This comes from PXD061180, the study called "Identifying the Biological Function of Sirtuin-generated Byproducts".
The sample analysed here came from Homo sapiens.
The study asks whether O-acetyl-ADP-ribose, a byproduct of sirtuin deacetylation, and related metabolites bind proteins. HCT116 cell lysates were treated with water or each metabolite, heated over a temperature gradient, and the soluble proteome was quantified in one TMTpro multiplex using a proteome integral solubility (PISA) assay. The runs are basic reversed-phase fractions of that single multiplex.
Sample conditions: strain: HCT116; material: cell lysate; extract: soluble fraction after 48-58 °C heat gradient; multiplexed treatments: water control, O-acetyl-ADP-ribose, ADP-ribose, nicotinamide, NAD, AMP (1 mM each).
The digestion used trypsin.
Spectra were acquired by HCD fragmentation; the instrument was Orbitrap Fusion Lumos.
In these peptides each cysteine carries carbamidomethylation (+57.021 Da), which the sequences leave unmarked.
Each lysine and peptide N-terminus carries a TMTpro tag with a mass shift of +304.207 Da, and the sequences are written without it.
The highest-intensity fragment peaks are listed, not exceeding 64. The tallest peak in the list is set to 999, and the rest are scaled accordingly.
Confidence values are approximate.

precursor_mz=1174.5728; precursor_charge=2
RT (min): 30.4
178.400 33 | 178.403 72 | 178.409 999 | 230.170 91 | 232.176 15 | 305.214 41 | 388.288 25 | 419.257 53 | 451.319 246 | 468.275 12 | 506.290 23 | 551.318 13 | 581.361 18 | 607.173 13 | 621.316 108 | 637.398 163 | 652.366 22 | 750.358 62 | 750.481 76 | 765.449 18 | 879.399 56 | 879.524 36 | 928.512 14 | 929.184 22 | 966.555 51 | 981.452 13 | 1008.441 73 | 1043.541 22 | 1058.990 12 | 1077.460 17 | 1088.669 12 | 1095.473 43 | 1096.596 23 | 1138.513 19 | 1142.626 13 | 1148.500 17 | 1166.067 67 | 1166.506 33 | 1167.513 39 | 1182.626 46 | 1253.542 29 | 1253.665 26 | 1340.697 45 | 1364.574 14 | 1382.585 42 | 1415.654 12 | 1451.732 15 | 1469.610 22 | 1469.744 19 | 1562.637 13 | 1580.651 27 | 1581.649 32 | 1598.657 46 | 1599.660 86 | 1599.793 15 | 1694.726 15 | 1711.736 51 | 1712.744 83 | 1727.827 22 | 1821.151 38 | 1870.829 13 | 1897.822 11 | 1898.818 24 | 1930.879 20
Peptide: NSDEEESASESELWK - 0.99
Modified residues: only the fixed ones; Bond coverage: 14 of 14; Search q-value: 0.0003; Taxon: Homo sapiens; Order not shown by the fragments: none
Fragment assignments: 305.214 tag ion | 419.257 b1+ | 451.319 y1+ | 506.290 b2+ | 621.316 b3+ | 637.398 y2+ | 750.358 b4+ | 750.481 y3+ | 879.399 b5+ | 879.524 y4+ | 966.555 y5+ | 1008.441 b6+ | 1077.460 b7-H2O+ | 1095.473 b7+ | 1138.513 a8+ | 1148.500 b8-H2O+ | 1166.067 precursor-NH3++ | 1166.506 b8+ | 1167.513 b8+ isotope | 1182.626 y7+ | 1253.542 b9+ | 1253.665 y8+ | 1340.697 y9+ | 1364.574 b10-H2O+ | 1382.585 b10+ | 1451.732 y10-H2O+ | 1469.610 b11+ | 1469.744 y10+ | 1580.651 b12-H2O+ | 1581.649 b12-H2O+ isotope | 1598.657 b12+ | 1599.660 b12+ isotope | 1694.726 b13-NH3+ | 1711.736 b13+ | 1712.744 b13+ isotope | 1727.827 y12+ | 1897.822 b14+ | 1898.818 b14+ isotope